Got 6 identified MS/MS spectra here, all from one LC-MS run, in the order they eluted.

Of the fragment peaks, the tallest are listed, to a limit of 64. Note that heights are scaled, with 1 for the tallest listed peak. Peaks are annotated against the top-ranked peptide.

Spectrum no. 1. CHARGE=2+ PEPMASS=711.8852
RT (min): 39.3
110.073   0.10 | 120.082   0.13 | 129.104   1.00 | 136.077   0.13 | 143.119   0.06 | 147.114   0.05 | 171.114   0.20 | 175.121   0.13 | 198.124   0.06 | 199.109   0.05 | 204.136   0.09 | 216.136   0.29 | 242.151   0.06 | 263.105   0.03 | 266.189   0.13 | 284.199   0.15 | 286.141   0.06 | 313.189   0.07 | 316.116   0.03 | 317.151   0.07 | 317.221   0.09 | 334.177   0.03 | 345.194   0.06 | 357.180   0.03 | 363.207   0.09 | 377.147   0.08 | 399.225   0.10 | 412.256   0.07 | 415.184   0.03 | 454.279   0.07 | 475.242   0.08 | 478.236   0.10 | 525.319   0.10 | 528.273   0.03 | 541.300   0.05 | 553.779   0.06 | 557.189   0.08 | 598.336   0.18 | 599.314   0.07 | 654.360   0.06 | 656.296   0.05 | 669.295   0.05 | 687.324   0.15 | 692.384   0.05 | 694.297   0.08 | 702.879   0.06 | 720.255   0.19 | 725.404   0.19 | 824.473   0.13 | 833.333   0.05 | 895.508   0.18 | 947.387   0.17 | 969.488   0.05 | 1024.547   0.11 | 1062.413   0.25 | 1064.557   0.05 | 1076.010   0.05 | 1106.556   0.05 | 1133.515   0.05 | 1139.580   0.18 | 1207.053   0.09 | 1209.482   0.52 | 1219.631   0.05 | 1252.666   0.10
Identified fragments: 147.11 (y1), 204.14 (y2), 317.22 (y3), 454.28 (y4), 525.32 (y5), 654.36 (y6), 725.40 (y7), 363.21 (y7^2+), 824.47 (y8), 895.51 (y9), 1024.55 (y10), 1139.58 (y11), 1252.67 (y12), 171.11 (b1), 284.20 (b2), 399.23 (b3), 528.27 (b4), 599.31 (b5), 969.49 (b9), 1106.56 (b10), 553.78 (b10^2+), 1219.63 (b11), 129.10 (y1-H2O), 266.19 (b2-H2O), 143.12 (a1), 702.88 (p-H2O^2+), 242.15 (internal-AVA), 316.12 (internal-DEA), 415.18 (internal-DEAV), 110.07 (imm H)
Ranking:
1) [+42.0106]-KLDEAVAEAHLGK, probability 99%
Modified residues: acetylation on the N-terminus | Precursor neutral mass: 1421.756 Da

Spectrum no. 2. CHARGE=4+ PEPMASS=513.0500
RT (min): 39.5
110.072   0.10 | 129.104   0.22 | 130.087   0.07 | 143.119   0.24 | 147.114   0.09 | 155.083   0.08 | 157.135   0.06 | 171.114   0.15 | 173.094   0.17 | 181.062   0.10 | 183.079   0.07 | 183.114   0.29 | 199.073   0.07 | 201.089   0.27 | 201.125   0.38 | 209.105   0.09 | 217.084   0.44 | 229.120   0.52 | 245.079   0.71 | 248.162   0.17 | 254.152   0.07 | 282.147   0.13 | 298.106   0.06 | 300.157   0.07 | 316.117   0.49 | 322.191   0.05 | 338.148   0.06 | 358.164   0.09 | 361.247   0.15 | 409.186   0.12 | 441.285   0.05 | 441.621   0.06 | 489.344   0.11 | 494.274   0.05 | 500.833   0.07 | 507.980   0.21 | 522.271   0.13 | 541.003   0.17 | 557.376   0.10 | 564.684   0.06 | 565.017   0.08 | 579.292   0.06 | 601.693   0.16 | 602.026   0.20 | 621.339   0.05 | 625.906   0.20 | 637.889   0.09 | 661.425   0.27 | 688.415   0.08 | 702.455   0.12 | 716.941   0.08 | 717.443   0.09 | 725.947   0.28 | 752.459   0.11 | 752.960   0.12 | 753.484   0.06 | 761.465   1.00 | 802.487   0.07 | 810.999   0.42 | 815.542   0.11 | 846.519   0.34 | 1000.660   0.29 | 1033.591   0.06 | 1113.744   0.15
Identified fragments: 147.11 (y1), 248.16 (y2), 361.25 (y3), 489.34 (y4), 702.46 (y6), 815.54 (y7), 1000.66 (y9), 500.83 (y9^2+), 1113.74 (y10), 557.38 (y10^2+), 625.91 (y11^2+), 661.43 (y12^2+), 441.29 (y12^3+), 725.95 (y13^2+), 761.47 (y14^2+), 507.98 (y14^3+), 811.00 (y15^2+), 541.00 (y15^3+), 846.52 (y16^2+), 564.68 (y16^3+), 229.12 (b2), 358.16 (b3), 129.10 (y1-H2O), 130.09 (y1-NH3), 716.94 (y13-H2O^2+), 752.46 (y14-H2O^2+), 802.49 (y15-NH3^2+), 201.13 (a2), 143.12 (internal-AV-CO), 171.11 (internal-AV), 173.09 (internal-EA-CO), 183.08 (internal-EA-H2O), 201.09 (internal-EA), 209.11 (internal-AH), 217.08 (internal-DE-CO), 245.08 (internal-DE), 282.15 (internal-EAV-H2O), 298.11 (internal-DEA-H2O), 300.16 (internal-EAV), 316.12 (internal-DEA), 322.19 (internal-AHL), 338.15 (internal-EAH), 409.19 (internal-AEAH), 110.07 (imm H), 441.62 (y12^3+ isotope), 565.02 (y16^3+ isotope), 717.44 (y13-H2O^2+ isotope), 752.96 (y14-H2O^2+ isotope)
Ranking:
1) LDEAVAEAHLGKLNVKLTK, probability 99%
Modified residues: none | Precursor neutral mass: 2048.171 Da

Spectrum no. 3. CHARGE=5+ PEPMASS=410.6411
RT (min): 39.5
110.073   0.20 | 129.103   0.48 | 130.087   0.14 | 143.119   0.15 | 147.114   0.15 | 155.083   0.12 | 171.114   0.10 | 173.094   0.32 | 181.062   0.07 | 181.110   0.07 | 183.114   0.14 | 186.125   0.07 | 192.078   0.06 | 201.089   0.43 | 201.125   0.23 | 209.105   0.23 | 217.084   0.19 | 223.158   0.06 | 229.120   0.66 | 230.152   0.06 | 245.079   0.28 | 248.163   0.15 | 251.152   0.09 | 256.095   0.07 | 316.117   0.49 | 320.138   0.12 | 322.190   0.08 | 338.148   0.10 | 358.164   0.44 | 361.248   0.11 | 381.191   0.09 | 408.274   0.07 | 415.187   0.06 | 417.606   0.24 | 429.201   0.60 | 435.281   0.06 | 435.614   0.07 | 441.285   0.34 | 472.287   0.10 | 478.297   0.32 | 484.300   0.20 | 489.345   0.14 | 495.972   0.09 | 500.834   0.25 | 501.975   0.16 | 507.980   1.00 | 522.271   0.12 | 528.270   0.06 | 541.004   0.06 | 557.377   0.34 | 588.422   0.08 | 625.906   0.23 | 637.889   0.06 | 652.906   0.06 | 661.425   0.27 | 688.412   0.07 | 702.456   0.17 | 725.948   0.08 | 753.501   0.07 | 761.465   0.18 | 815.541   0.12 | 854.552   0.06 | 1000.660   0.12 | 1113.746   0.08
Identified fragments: 147.11 (y1), 248.16 (y2), 361.25 (y3), 489.35 (y4), 702.46 (y6), 815.54 (y7), 408.27 (y7^2+), 1000.66 (y9), 500.83 (y9^2+), 1113.75 (y10), 557.38 (y10^2+), 625.91 (y11^2+), 417.61 (y11^3+), 661.43 (y12^2+), 441.29 (y12^3+), 725.95 (y13^2+), 484.30 (y13^3+), 761.47 (y14^2+), 507.98 (y14^3+), 541.00 (y15^3+), 229.12 (b2), 358.16 (b3), 429.20 (b4), 528.27 (b5), 129.10 (y1-H2O), 130.09 (y1-NH3), 230.15 (y2-H2O), 652.91 (y12-NH3^2+), 201.13 (a2), 143.12 (internal-AV-CO), 171.11 (internal-AV), 173.09 (internal-EA-CO), 181.11 (internal-AH-CO), 186.13 (internal-GK), 201.09 (internal-EA), 209.11 (internal-AH), 217.08 (internal-DE-CO), 223.16 (internal-HL-CO), 245.08 (internal-DE), 251.15 (internal-HL), 316.12 (internal-DEA), 320.14 (internal-EAH-H2O), 322.19 (internal-AHL), 338.15 (internal-EAH), 415.19 (internal-DEAV), 110.07 (imm H)
Ranking:
1) LDEAVAEAHLGKLNVKLTK, probability 99%
Modified residues: none | Precursor neutral mass: 2048.169 Da

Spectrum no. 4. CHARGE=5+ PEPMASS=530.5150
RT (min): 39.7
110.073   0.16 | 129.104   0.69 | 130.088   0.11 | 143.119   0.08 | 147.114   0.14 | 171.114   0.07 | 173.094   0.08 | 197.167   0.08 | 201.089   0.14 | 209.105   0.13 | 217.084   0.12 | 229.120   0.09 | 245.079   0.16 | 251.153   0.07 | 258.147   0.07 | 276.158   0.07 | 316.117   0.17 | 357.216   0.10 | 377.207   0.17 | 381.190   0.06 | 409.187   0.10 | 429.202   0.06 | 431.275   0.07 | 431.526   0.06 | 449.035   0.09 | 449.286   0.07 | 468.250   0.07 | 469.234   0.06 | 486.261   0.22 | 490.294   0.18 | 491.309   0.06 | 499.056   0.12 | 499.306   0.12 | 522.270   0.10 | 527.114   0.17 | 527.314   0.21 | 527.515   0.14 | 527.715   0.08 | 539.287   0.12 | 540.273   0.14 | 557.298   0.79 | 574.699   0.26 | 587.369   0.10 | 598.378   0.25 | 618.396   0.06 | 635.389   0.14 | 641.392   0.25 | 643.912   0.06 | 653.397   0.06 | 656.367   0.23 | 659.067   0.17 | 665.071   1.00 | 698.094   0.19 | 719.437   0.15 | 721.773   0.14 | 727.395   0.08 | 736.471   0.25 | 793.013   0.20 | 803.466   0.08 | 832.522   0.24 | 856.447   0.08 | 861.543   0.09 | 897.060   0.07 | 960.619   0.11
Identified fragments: 147.11 (y1), 276.16 (y2), 377.21 (y3), 490.29 (y4), 719.44 (y6), 832.52 (y7), 960.62 (y8), 587.37 (y10^2+), 643.91 (y11^2+), 736.47 (y13^2+), 793.01 (y14^2+), 861.54 (y15^2+), 574.70 (y15^3+), 897.06 (y16^2+), 598.38 (y16^3+), 641.39 (y17^3+), 665.07 (y18^3+), 698.09 (y19^3+), 721.77 (y20^3+), 357.22 (b3), 486.26 (b4), 557.30 (b5), 656.37 (b6), 856.45 (b8), 129.10 (y1-H2O), 130.09 (y1-NH3), 258.15 (y2-H2O), 468.25 (b4-H2O), 469.23 (b4-NH3), 539.29 (b5-H2O), 540.27 (b5-NH3), 527.11 (p-NH3^5+), 143.12 (internal-AV-CO), 171.11 (internal-AV), 173.09 (internal-EA-CO), 201.09 (internal-EA), 209.11 (internal-AH), 217.08 (internal-DE-CO), 229.12 (internal-LD), 245.08 (internal-DE), 251.15 (internal-HL), 316.12 (internal-DEA), 409.19 (internal-AEAH), 429.20 (internal-LDEA), 110.07 (imm H), 527.31 (p-NH3^5+ isotope), 527.52 (p-NH3^5+ 2nd isotope), 527.72 (p-NH3^5+ 3rd isotope)
Ranking:
1) KLDEAVAEAHLGKLNVKLTKLTEK, probability 99%
Modified residues: none | Precursor neutral mass: 2647.539 Da

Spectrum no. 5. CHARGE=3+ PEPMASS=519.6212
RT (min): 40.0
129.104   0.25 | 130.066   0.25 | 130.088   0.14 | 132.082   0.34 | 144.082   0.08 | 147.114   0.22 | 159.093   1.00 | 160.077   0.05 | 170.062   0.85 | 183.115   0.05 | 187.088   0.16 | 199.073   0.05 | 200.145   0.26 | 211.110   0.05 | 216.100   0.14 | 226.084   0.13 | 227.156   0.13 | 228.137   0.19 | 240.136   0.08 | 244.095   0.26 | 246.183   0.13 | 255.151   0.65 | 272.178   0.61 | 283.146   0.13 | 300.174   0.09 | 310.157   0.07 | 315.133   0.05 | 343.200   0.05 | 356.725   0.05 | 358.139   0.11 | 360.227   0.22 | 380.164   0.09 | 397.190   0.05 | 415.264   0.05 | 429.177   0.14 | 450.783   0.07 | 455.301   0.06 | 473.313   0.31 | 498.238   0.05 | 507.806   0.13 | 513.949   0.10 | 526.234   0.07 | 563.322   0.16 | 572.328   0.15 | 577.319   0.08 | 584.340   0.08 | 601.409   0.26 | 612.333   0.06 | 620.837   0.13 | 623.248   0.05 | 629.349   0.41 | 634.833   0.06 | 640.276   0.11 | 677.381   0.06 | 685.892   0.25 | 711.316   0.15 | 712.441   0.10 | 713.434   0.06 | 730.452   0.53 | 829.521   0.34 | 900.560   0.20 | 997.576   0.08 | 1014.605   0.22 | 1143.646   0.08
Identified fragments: 147.11 (y1), 473.31 (y4), 601.41 (y5), 730.45 (y6), 829.52 (y7), 415.26 (y7^2+), 900.56 (y8), 450.78 (y8^2+), 1014.61 (y9), 507.81 (y9^2+), 1143.65 (y10), 572.33 (y10^2+), 629.35 (y11^2+), 685.89 (y12^2+), 300.17 (b2), 129.10 (y1-H2O), 130.09 (y1-NH3), 455.30 (y4-H2O), 712.44 (y6-H2O), 356.73 (y6-H2O^2+), 997.58 (y9-NH3), 563.32 (y10-H2O^2+), 620.84 (y11-NH3^2+), 677.38 (y12-NH3^2+), 397.19 (b3-NH3), 526.23 (b4-NH3), 640.28 (b5-NH3), 711.32 (b6-NH3), 272.18 (a2), 513.95 (p-NH3^3+), 216.10 (internal-NE-CO), 226.08 (internal-NE-H2O), 228.14 (internal-LN), 244.10 (internal-NE), 315.13 (internal-ENA), 358.14 (internal-NEN), 429.18 (internal-NENA), 159.09 (imm W)
Ranking:
1) WLNENAVEKVNIK, probability 99%
Modified residues: none | Precursor neutral mass: 1555.842 Da

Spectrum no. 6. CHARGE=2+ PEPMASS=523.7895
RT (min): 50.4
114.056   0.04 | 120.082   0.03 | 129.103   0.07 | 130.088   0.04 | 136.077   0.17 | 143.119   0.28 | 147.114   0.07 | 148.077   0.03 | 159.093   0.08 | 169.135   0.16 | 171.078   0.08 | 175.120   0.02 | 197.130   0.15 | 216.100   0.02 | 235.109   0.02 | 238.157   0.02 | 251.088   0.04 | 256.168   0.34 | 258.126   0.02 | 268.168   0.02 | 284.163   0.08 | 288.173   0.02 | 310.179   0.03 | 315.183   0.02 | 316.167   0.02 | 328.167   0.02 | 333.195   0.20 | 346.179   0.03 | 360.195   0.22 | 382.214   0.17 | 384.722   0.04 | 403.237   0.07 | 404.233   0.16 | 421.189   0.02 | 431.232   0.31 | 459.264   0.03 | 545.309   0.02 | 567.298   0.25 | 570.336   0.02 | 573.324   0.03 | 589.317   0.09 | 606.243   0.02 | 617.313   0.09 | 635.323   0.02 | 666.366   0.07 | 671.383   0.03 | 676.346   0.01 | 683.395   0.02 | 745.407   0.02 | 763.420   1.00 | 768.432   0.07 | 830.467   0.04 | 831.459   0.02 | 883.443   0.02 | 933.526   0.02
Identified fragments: 147.11 (y1), 333.20 (y2), 404.23 (y3), 567.30 (y4), 666.37 (y5), 763.42 (y6), 382.21 (y6^2+), 933.53 (y8), 114.06 (b1), 171.08 (b2), 284.16 (b3), 129.10 (y1-H2O), 130.09 (y1-NH3), 315.18 (y2-H2O), 316.17 (y2-NH3), 256.17 (a3), 169.14 (internal-PV-CO), 197.13 (internal-PV), 235.11 (internal-YA), 258.13 (internal-AW), 268.17 (internal-GIP), 360.20 (internal-PVY), 421.19 (internal-YAW), 431.23 (internal-PVYA), 617.31 (internal-PVYAW), 136.08 (imm Y), 159.09 (imm W)
Ranking:
1) [+42.0106]-AGIPVYAWK, probability 99%
Modified residues: acetylation on the N-terminus | Precursor neutral mass: 1045.564 Da

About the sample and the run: Material from Homo sapiens was analysed. The digest was prepared with trypsin. Method used for fragmentation: HCD.